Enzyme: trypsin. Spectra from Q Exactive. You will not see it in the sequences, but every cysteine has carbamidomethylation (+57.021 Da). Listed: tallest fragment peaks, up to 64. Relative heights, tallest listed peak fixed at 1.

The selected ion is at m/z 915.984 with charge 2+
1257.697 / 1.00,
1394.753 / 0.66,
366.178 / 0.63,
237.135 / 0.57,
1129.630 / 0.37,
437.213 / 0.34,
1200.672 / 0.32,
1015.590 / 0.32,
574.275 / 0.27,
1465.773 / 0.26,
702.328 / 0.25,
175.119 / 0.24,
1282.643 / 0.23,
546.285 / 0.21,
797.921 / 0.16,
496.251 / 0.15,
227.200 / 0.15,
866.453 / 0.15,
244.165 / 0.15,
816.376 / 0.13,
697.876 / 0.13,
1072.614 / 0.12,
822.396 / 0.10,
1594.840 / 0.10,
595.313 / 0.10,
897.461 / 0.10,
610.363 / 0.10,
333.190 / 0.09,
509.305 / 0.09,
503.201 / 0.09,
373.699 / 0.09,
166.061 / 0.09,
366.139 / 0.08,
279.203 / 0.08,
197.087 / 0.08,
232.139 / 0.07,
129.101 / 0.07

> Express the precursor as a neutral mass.
1829.953 Da [(m/z − 1.00728) × 2].

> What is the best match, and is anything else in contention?
VHEAHGAGGPPLIVYTGR, 0.99

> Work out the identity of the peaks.
y13 1257.697, y14 1394.753, b3 366.178, b2 237.135, y11 1129.630, b4 437.213, y12 1200.672, y9 1015.590, b5 574.275, y15 1465.773, b7 702.328, y1 175.119, y16++ 797.921, y4 496.251, y17++ 866.453, b9 816.376, y14++ 697.876, y10 1072.614, y16 1594.840, y5 595.313, y3 333.190, y2 232.139

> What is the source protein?
histidine kinase (MXAN_0712, Q1DEE3), residues 1751 to 1768.

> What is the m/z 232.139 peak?
At m/z 232.139: y2, corresponding to the last 2 residues (GR), charge 1+.

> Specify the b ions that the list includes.
b2, b3, b4, b5, b7 and b9.